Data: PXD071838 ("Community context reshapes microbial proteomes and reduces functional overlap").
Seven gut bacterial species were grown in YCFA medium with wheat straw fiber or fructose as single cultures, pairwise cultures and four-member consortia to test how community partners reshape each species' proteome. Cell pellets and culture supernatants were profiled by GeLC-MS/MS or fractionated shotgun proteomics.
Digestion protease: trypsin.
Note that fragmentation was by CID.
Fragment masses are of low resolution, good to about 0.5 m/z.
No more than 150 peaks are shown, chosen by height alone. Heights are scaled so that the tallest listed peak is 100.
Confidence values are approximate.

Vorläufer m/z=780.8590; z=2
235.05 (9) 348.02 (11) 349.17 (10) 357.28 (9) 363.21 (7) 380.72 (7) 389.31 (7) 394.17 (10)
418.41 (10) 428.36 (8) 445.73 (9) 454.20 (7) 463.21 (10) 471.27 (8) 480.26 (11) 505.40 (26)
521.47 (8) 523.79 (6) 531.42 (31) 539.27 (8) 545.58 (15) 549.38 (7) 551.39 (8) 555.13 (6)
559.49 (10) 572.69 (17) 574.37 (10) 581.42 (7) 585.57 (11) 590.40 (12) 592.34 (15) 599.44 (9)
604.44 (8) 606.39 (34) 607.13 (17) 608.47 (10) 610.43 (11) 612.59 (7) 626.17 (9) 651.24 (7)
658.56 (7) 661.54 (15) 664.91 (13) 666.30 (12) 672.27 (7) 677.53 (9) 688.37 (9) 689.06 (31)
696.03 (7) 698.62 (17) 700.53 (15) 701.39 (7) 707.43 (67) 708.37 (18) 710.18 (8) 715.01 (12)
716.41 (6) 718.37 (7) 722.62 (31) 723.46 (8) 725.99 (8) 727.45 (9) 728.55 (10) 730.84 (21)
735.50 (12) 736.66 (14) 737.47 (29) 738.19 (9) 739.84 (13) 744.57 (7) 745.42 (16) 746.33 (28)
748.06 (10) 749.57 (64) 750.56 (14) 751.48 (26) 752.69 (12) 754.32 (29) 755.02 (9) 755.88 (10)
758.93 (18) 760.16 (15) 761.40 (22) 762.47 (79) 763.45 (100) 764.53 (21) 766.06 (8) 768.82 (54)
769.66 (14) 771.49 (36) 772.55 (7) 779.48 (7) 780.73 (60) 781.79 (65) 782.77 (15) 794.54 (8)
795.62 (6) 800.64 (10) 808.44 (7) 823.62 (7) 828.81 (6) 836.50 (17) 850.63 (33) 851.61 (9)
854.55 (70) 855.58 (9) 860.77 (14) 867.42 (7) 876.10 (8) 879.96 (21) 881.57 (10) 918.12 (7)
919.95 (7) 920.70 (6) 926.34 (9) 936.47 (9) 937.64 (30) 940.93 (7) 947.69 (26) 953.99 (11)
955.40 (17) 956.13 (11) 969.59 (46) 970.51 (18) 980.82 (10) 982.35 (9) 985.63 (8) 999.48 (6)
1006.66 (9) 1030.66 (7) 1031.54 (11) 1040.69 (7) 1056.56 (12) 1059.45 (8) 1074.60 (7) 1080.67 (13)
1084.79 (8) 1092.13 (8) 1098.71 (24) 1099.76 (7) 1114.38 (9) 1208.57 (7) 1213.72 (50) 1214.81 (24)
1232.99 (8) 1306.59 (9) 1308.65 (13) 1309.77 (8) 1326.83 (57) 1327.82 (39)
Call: SM(+15.99)IDEDFTTSTGIK, probability 99%
Chemical formula: C65H105N15O27S; Intensity explained: 25%; Bond coverage: 8 of 13; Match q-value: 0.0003; Organism: Butyrivibrio fibrisolvens; Neutral mass: 1559.703 Da
Ions assigned:
235.05  b2
418.41  y4
463.21  b4
505.40  y5
574.37  b5-H2O
592.34  b5
606.39  y6
707.43  y7 or b6
771.49  prec-H2O 2+
836.50  b7-H2O or y8-H2O
854.55  y8
855.58  y8 iso1
955.40  b8
969.59  y9
970.51  y9 iso1
1056.56  b9
1098.71  y10
1099.76  y10 iso1
1213.72  y11
1214.81  y11 iso1
1326.83  y12
1327.82  y12 iso1